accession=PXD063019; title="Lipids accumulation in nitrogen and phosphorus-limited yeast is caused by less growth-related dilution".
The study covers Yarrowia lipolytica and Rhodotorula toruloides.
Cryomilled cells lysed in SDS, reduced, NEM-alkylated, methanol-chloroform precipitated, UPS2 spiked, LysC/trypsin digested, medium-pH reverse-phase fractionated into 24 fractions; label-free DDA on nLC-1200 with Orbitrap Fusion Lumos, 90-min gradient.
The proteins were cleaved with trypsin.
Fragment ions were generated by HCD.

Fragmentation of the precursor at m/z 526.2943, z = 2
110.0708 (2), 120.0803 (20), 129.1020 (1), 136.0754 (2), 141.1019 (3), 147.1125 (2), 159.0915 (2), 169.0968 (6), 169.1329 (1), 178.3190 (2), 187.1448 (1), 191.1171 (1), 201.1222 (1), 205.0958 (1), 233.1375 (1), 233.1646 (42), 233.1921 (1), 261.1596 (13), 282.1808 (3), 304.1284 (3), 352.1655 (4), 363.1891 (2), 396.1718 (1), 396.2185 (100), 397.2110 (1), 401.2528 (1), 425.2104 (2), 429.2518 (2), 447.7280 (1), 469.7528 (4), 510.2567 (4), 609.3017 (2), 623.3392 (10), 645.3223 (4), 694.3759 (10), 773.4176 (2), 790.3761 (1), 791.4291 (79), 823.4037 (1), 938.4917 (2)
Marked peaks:
  120.0803 imm. F
  129.1020 y1-H2O
  141.1019 internal PA-CO
  147.1125 y1
  169.0968 internal PA
  233.1646 a2
  261.1596 b2
  282.1808 internal PAL
  363.1891 y3
  396.2185 y7²⁺
  401.2528 a4
  429.2518 b4
  469.7528 y8²⁺
  510.2567 y4
  623.3392 y5
  645.3223 internal PALFTD
  694.3759 y6
  773.4176 y7-H2O
  791.4291 y7
  938.4917 y8
Matches: {"LFPALFTDK": "secure"}
Modified residues: none
Formula: C52H78N10O13
Order not shown by the fragments: T7-D8